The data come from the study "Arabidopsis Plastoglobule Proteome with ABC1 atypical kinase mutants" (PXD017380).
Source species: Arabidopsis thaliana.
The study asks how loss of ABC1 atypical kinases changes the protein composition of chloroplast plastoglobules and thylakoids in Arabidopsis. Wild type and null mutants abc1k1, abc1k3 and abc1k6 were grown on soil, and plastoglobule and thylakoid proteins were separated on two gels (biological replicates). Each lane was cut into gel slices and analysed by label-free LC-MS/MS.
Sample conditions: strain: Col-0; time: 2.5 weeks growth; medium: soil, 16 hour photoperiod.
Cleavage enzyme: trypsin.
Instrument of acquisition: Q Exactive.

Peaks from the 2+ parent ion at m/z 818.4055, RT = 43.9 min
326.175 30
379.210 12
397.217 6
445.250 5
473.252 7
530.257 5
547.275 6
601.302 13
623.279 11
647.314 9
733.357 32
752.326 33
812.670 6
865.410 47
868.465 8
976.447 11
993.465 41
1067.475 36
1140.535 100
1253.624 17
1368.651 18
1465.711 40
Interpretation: VAPDIFQIEEDFGR - 0.99
Calculated mass: 1634.7940 Da
Precursor mass error: +1.5 ppm
Explained intensity: 82%
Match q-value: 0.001
Protein match: (thale cress) hypothetical protein (AXX17_At2g40150, A0A178VN99)
Measured neutral mass: 1634.796 Da
Order not shown by the fragments: V1-A2, E10-D11, F12-R14
Labelled peaks:
326.175 30 PDI internal
379.210 12 y_3
397.217 6 n/a
445.250 5 n/a
473.252 7 n/a
530.257 5 n/a
547.275 6 n/a
601.302 13 PDIFQ internal
623.279 11 y_5
647.314 9 n/a
733.357 32 y_12++
752.326 33 y_6
812.670 6 n/a
865.410 47 y_7
868.465 8 n/a
976.447 11 y_8-NH3
993.465 41 y_8
1067.475 36 n/a
1140.535 100 y_9
1253.624 17 y_10
1368.651 18 y_11
1465.711 40 y_12